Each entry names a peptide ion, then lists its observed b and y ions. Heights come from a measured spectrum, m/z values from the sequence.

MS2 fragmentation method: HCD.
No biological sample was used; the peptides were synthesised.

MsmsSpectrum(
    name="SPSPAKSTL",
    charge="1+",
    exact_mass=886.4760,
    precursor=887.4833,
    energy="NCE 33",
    peak_mz=[185.092, 272.124, 369.177, 440.214, 448.277, 519.314, 568.309, 616.366, 655.341, 703.398, 756.389, 800.451],
    y=[31, 16, 17, 37, 54, 10, 36, 100, 31, 27, 19, 11],
    ion=["b2", "b3", "b4", "b5", "y4", "y5", "b6", "y6", "b7", "y7", "b8", "y8"]
)

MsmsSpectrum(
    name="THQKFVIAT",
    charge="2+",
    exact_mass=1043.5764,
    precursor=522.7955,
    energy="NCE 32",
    peak_mz=[120.066, 191.103, 239.114, 304.187, 321.672, 367.172, 371.206, 427.748, 463.266, 472.272, 495.267, 642.336, 678.419, 741.404, 806.477, 854.488, 925.525],
    y=[45, 41, 100, 3, 8, 33, 27, 15, 14, 13, 14, 26, 5, 74, 11, 27, 7],
    ion=["y1", "y2", "b2", "y3", "b5++", "b3", "b6++", "b7++", "b8++", "y8++", "b4", "b5", "y6", "b6", "y7", "b7", "b8"]
)

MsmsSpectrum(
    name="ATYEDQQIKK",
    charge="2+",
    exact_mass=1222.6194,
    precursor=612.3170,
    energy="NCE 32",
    peak_mz=[147.113, 173.092, 275.208, 336.155, 380.222, 388.292, 444.743, 465.198, 516.350, 526.275, 576.798, 580.225, 644.409, 708.284, 759.436, 836.342, 888.479, 949.426, 1051.542, 1152.589],
    y=[26, 39, 35, 4, 3, 13, 9, 4, 8, 100, 45, 5, 25, 3, 57, 5, 70, 3, 63, 3],
    ion=["y1", "b2", "y2", "b3", "y6++", "y3", "y7++", "b4", "y4", "y8++", "y9++", "b5", "y5", "b6", "y6", "b7", "y7", "b8", "y8", "y9"]
)